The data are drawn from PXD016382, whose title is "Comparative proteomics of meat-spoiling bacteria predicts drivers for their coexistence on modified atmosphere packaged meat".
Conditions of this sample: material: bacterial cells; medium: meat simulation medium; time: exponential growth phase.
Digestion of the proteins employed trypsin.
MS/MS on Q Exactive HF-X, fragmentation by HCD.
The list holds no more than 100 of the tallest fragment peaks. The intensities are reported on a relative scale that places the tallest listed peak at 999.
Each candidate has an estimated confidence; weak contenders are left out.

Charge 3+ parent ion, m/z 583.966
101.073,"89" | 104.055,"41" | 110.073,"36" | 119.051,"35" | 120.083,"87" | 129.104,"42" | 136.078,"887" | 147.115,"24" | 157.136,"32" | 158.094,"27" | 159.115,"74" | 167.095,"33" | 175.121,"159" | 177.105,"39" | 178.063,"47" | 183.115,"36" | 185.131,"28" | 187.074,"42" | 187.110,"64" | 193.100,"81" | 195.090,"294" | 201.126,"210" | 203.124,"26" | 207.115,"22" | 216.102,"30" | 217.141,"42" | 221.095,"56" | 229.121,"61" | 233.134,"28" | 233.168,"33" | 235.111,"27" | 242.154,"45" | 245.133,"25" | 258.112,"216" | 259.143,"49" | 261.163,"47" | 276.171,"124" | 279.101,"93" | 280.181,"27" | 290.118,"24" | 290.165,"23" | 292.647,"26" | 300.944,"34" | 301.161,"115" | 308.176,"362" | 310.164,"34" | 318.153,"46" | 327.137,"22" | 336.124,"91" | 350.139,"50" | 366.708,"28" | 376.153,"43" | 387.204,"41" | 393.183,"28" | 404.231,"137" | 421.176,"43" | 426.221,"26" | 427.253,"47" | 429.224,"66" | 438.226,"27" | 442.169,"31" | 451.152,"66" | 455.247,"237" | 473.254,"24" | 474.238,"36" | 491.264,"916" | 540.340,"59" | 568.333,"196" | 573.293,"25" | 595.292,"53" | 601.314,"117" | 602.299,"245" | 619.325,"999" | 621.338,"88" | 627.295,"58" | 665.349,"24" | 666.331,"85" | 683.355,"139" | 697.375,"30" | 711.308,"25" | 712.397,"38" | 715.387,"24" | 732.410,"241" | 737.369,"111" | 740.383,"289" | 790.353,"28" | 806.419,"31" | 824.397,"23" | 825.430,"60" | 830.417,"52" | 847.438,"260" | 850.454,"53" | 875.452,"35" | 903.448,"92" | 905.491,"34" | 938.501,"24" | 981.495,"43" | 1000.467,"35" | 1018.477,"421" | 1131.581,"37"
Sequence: GHIFIDGYDIQSQTR [0.99]
Chemical formula: C77H116N22O25
Explained intensity: 78%
Cleavages seen: 13 of 14
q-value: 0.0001
Ion assignments:
* 101.073 = Q immonium
* 110.073 = H immonium
* 120.083 = F immonium
* 136.078 = Y immonium
* 158.094 = y_1-NH3
* 167.095 = a_2
* 175.121 = y_1
* 193.100 = GY-CO internal
* 195.090 = b_2
* 201.126 = ID-CO internal
* 216.102 = QS internal
* 221.095 = GY internal
* 229.121 = ID internal
* 233.168 = IF-CO internal
* 242.154 = IQ internal
* 259.143 = y_2-NH3
* 261.163 = IF internal
* 276.171 = y_2
* 279.101 = YD internal
* 280.181 = a_3
* 290.165 = b_3-H2O
* 301.161 = y_5-H2O++
* 308.176 = b_3
* 310.164 = y_5++
* 336.124 = DGY internal
* 366.708 = y_6++
* 387.204 = y_3-NH3
* 404.231 = y_3
* 427.253 = a_4
* 451.152 = DGYD internal
* 455.247 = b_4
* 473.254 = y_4-H2O
* 474.238 = y_4-NH3
* 491.264 = y_4
* 540.340 = a_5
* 568.333 = b_5
* 601.314 = y_5-H2O
* 602.299 = y_5-NH3
* 619.325 = y_5
* 665.349 = b_6-H2O
* 683.355 = b_6
* 715.387 = y_6-NH3
* 732.410 = y_6
* 740.383 = b_7
* 830.417 = y_7-NH3
* 847.438 = y_7
* 875.452 = a_8
* 903.448 = b_8
* 1000.467 = b_9-H2O
* 1018.477 = b_9
Looks chimeric with: SVMLAAGDTFR (2+), giving b_2 187.110, b_3 318.153, y_5 595.292, y_6 666.331, y_7 737.369, y_8 850.454, y_9 981.495